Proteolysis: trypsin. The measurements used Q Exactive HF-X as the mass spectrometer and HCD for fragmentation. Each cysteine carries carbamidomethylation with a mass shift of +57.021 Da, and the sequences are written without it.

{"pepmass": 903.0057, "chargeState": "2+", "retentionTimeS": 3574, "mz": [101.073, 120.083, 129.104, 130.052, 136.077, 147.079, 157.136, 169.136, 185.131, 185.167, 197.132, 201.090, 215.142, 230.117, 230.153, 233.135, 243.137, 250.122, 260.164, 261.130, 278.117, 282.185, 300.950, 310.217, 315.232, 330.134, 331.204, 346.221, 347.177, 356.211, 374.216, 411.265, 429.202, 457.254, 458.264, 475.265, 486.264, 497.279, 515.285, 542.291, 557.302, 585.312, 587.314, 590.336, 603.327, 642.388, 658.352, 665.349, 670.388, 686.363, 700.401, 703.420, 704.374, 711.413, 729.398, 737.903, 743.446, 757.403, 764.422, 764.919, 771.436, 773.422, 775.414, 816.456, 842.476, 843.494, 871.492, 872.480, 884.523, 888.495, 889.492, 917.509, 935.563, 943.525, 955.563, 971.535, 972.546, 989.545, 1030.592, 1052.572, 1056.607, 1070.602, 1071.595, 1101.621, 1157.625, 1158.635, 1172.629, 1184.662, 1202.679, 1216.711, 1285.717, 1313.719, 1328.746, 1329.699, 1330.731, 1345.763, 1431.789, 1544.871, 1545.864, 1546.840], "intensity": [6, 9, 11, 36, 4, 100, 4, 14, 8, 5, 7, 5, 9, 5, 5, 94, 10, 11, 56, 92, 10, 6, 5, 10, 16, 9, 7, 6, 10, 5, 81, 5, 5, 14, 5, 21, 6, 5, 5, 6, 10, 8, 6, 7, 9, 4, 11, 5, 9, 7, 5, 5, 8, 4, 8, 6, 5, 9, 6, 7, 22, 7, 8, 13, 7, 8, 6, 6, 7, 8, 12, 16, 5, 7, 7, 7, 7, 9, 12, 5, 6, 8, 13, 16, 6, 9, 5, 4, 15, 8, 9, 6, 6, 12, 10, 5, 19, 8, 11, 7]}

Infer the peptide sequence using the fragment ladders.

The precursor has m/z 903.0057 and charge 2+, which gives a neutral mass of 1803.997 Da.

y-ion ladder, read starting at the C-terminus, from H2O plus a proton (19.018):
y1 147.079: +128.061 = Q
y2 260.164: +113.085 = L/I
y3 331.204: +71.040 = A
y? 816.456: +485.252 = residues not identified by this step
y? 917.509: +101.053 = T
y? 1030.592: +113.083 = L/I
y? 1101.621: +71.029 = A
y? 1202.679: +101.058 = T
y? 1330.731: +128.052 = Q
y? 1431.789: +101.058 = T
y? 1544.871: +113.082 = L/I
Delta (MH+ - last y): 260.13 = a mass that would fit F + L/I, or L/I + M(+15.99), or P + Y

b ladder from the N-terminus, baseline proton = 1.007:
b2 261.130: +260.123 = a mass that would fit L/I + M(+15.99), or P + Y
b3 374.216: +113.086 = L/I
b4 475.265: +101.049 = T
b5 603.327: +128.062 = Q
b6 704.374: +101.047 = T
b7 775.414: +71.040 = A
b8 888.495: +113.081 = L/I
b9 989.545: +101.050 = T
b11 1216.711: +227.166 = a mass that would fit K + V
b12 1345.763: +129.052 = E

Given the precursor mass, the b ion at 1345.763 and the y ion at 331.204 break bonds that are 129.04 apart: E

Reading, N- to C-terminus: <260.123>LTQTALT<227.166>EEALQ (unresolved stretches are given as masses). Any L could be I.

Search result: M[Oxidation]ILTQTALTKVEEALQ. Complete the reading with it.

- M[Oxidation]I: calculated 260.119, observed 260.123
- KV: calculated 227.163, observed 227.166
The peptide's calculated mass is 1803.965 Da.

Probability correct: 0.99
Identified fragments:
imm. Q: 101.07
y1-NH3+: 130.05
y1+: 147.08
AL-CO internal: 157.14
AL internal: 185.13
b2-CH4SO+: 197.13
EA internal: 201.09
LT internal: 215.14
TQ internal: 230.12
TK internal: 230.15
a2+: 233.14
y2-NH3+: 243.14
y2+: 260.16
b2+: 261.13
b3-CH4SO+: 310.22
EEA internal: 330.13
y3+: 331.20
a3+: 346.22
b3+: 374.22
b4-CH4SO+: 411.27
VEEA internal: 429.20
b4-H2O+: 457.25
TKVE internal: 458.26
b4+: 475.27
KVEE internal: 486.26
b5-H2O+: 585.31
b5+: 603.33
b6-H2O+: 686.36
b6+: 704.37
b7-CH4SO+: 711.41
b13-NH3++: 729.40
b13++: 737.90
b7-H2O+: 757.40
b14-H2O++: 764.42
b14-NH3++: 764.92
b14++: 773.42
b7+: 775.41
y7+: 816.46
b8+: 888.50
y8+: 917.51
b9-H2O+: 971.54
b9-H2O+ M+1: 972.55
b9+: 989.55
y9+: 1030.59
y10+: 1101.62
y11-H2O+: 1184.66
y11+: 1202.68
b11+: 1216.71
y12-NH3+: 1313.72
y12+: 1330.73
b12+: 1345.76
y13+: 1431.79
y14+: 1544.87
y14+ M+1: 1545.86